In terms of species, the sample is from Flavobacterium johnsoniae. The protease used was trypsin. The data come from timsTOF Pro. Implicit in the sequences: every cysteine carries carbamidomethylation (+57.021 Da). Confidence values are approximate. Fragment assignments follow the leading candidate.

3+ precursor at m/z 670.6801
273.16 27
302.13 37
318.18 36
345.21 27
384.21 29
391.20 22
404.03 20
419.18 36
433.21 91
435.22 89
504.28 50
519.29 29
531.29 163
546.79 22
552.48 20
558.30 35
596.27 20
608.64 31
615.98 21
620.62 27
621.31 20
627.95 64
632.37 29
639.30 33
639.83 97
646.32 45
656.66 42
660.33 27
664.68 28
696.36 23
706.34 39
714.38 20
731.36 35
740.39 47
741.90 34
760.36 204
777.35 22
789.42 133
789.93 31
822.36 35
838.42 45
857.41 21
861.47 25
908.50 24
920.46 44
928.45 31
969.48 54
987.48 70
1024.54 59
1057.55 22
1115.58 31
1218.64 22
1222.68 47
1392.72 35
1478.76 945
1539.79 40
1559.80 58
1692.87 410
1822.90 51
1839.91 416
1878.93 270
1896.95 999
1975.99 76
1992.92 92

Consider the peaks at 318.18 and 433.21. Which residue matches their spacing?
The gap is 115.03, which matches aspartate (D), residue mass 115.03.

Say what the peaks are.
531.29 → y5
646.32 → y6 +D
760.36 → y7 +N
987.48 → y9 +NI
1115.58 → y10 +K
558.30 → y10^2+
639.83 → y11^2+ +Y
696.36 → y12^2+ +L
1478.76 → y13 +S
789.42 → y14^2+ +V
1692.87 → y15 +D
1839.91 → y16 +F
920.46 → y16^2+
1896.95 → y17 +G
318.18 → b3 +IGF
433.21 → b4 +D
740.39 → b13^2+
969.48 → y9-18
1559.80 → y14-18
838.42 → y15-17^2+
1822.90 → y16-17
1878.93 → y17-18
714.38 → b7-18
731.36 → b13-18^2+
664.68 → parent-18^3+
302.13 → int(DVS)
519.29 → int(LYKN)

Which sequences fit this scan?
IGFDVSLYKNINDGEAVR
Conf.: 99%

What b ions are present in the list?
b3, b4 and b13.